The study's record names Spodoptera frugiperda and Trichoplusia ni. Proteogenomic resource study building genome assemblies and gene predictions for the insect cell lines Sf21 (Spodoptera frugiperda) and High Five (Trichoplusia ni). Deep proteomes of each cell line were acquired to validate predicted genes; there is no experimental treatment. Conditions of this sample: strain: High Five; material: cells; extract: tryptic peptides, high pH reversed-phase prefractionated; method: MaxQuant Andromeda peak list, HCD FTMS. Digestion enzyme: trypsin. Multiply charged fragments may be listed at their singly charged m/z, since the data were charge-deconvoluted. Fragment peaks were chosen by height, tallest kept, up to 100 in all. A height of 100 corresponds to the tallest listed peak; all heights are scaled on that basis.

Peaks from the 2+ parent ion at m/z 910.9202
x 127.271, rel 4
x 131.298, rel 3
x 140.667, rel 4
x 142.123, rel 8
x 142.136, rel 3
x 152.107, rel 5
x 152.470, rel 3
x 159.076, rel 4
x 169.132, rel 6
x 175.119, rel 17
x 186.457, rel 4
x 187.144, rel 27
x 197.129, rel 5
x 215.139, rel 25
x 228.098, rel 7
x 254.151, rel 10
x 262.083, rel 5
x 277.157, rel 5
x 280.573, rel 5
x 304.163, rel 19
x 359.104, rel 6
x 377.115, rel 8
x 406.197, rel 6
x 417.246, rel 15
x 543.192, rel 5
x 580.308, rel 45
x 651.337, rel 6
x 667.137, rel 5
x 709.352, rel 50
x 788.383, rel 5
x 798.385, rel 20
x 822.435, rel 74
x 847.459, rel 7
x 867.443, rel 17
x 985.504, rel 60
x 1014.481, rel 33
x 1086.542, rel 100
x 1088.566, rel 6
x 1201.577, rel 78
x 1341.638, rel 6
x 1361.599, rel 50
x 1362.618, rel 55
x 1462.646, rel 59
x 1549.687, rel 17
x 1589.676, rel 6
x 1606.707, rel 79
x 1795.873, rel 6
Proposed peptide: LTGSTC[Carbamidomethyl]DTYLEYIER
Match confidence: confident
Alternatives: n/a
Molecular formula: C78H121N19O29S; Monoisotopic mass: 1819.8298 Da; Intensity explained: 77%; Cleavages seen: 13 of 14; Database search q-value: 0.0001; Precursor neutral mass: 1819.826 Da
Fragment assignments: internal TG at 159.076, y1 at 175.119, a2 at 187.144, b2-H2O at 197.129, b2 at 215.139, b3-H2O at 254.151, internal YL at 277.157, y2 at 304.163, internal TC[Carbamidomethyl]D-H2O at 359.104, internal TC[Carbamidomethyl]D at 377.115, internal YLE at 406.197, y3 at 417.246, y4 at 580.308, y5 at 709.352, y6 at 822.435, y7 at 985.504, y8 at 1086.542, y9 at 1201.577, y10 at 1361.599, y11 at 1462.646, y12 at 1549.687, y13-NH3 at 1589.676, y13 at 1606.707